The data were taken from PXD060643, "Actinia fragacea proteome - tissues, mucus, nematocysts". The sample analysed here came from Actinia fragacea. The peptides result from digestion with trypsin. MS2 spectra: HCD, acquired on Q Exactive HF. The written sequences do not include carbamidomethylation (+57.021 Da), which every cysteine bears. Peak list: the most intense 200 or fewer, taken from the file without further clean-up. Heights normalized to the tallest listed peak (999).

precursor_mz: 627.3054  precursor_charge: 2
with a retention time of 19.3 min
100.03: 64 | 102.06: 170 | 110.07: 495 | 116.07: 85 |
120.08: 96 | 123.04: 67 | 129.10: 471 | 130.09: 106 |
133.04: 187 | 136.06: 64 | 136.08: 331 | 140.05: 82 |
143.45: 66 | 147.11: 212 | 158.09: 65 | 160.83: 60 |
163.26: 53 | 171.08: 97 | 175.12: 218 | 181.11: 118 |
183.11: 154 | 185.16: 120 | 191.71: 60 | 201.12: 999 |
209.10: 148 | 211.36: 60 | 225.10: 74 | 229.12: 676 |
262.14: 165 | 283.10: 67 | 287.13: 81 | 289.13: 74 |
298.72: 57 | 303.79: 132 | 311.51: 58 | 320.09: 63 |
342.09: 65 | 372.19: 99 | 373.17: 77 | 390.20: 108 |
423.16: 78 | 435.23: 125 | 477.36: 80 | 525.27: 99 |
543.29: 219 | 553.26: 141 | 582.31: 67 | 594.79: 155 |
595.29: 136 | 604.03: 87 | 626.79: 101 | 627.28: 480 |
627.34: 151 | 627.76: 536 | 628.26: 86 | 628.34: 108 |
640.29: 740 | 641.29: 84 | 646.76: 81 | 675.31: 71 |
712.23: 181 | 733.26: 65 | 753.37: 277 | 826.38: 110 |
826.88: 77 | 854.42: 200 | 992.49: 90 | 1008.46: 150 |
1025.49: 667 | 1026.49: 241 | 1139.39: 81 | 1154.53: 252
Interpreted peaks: 102.06 E immonium, 129.10 y1-H2O, 130.09 y1-NH3, 136.08 Y immonium, 147.11 y1, 201.12 a2, 229.12 b2, 262.14 y2, 372.19 y3-H2O, 373.17 y3-NH3, 390.20 y3, 553.26 y4, 640.29 y5, 641.29 y5 M+1, 753.37 y6, 854.42 y7, 1008.46 y9-NH3, 1025.49 y9, 1026.49 y9 M+1, 1154.53 y10
ID: VEGNTISYQDK
Estimated probability: 99%
Elemental formula: C53H84N14O21; Monoisotopic mass: 1252.5935 Da; Precursor mass error: +2.2 ppm; Explained intensity: 49%; Neutral mass: 1252.596 Da